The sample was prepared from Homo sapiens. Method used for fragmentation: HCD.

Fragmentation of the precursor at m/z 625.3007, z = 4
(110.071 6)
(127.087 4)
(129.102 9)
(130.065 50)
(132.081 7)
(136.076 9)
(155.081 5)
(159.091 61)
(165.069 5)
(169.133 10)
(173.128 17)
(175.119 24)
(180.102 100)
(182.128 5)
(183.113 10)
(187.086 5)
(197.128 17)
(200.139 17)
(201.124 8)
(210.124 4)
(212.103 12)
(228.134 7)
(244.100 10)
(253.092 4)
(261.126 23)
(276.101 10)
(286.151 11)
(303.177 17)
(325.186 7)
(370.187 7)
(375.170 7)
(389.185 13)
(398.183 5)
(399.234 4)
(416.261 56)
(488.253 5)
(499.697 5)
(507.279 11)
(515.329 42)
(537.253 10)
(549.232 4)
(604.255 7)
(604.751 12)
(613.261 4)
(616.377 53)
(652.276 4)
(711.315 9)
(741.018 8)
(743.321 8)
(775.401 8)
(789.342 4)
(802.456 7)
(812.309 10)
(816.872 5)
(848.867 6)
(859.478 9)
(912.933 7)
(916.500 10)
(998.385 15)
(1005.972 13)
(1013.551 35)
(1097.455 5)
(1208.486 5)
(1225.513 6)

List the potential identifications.
LM(ox)QVWC(cam)DQRHDPGGWTVIQR (secure)

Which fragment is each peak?
110.071: imm. H | 127.087: int(PG-28) | 155.081: int(PG) | 159.091: imm. W | 173.128: int(TV-28) | 175.119: y1 | 183.113: int(TV-18) | 197.128: b2-64 | 200.139: int(QV-28) | 201.124: int(TV) | 212.103: int(PGG) | 228.134: int(QV) | 253.092: int(HD) | 261.126: b2 | 276.101: int(M(ox)Q) | 286.151: y2-17 | 303.177: y2 | 325.186: b3-64 | 375.170: int(M(ox)QV) | 389.185: b3 | 398.183: int(PGGW) | 399.234: y3-17 | 416.261: y3 | 488.253: b4 | 507.279: y9^2+ | 515.329: y4 | 537.253: int(DQRH) | 616.377: y5 | 743.321: b11^2+ | 775.401: y13^2+ | 802.456: y6 | 848.867: b14^2+ | 859.478: y7 | 912.933: y15^2+ | 916.500: y8 | 1005.972: y16^2+ | 1013.551: y9

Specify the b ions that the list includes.
b2, b3, b4, b11 and b14.

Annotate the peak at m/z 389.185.
m/z 389.185 is due to b3, that is, the first 3 residues (LMQ), charge 1+.

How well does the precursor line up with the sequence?
Against the calculated m/z of 625.3009, the error is -0.2 ppm.

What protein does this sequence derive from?
Angiopoietin-related protein 2 (ANGPTL2, Q9UKU9), residues 302 to 321.